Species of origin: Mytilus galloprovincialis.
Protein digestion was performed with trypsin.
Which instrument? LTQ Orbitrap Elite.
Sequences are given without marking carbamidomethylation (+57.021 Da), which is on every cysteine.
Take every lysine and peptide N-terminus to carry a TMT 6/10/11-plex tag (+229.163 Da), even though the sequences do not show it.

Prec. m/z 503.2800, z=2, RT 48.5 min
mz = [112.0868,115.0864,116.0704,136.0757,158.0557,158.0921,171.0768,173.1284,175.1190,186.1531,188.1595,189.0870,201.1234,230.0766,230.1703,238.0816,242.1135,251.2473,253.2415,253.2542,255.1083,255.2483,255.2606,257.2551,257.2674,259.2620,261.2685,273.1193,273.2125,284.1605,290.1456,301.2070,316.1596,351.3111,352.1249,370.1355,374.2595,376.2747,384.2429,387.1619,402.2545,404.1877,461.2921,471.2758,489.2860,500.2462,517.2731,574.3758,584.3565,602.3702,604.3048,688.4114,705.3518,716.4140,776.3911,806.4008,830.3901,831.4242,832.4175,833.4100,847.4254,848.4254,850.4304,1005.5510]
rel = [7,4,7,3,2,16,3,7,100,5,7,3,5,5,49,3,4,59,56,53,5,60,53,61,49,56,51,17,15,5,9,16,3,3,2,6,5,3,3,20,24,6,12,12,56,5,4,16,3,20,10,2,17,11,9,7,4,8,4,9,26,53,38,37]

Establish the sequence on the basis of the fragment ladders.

At charge 2+, a precursor m/z of 503.2800 gives a neutral mass of 1004.545 Da.

y series, C-terminal end first, starting from the mass of water plus a proton (19.018):
y1 175.1190: +156.1012 = R
y2 290.1456: +115.0266 = D
y3 404.1877: +114.0421 = N
y4 517.2731: +113.0854 = L/I
y5 604.3048: +87.0317 = S
y6 705.3518: +101.0470 = T
Subtracting the last y ion from MH+: 300.20 = A with the terminal +229.16

We read the b series from the N-terminus, starting from a proton (1.007):
b1 301.2070: +300.1997 = A with the terminal +229.16
b2 402.2545: +101.0475 = T
b3 489.2860: +87.0315 = S
b4 602.3702: +113.0842 = L/I
b5 716.4140: +114.0438 = N
From: last b ion; to: whole peptide (MH+ - H2O); difference: 271.13 = maybe D + R; order not shown

Matched to ATSLNDR, 1004.545 Da calc. The masses do not tell L from I, so that choice is not read from the ladders.

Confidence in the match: very high, 99%
Ion assignments: {"112.09": "Imm-R-NH3", "158.09": "y1-NH3", "175.12": "y1", "230.17": "intact tag", "273.12": "y2-NH3", "273.21": "a1", "290.15": "y2", "301.21": "b1", "374.26": "a2", "384.24": "b2-H2O", "387.16": "y3-NH3", "402.25": "b2", "404.19": "y3", "461.29": "a3", "471.28": "b3-H2O", "489.29": "b3", "500.25": "y4-NH3", "517.27": "y4", "574.38": "a4", "584.36": "b4-H2O", "602.37": "b4", "604.30": "y5", "705.35": "y6", "716.41": "b5", "1005.55": "prec"}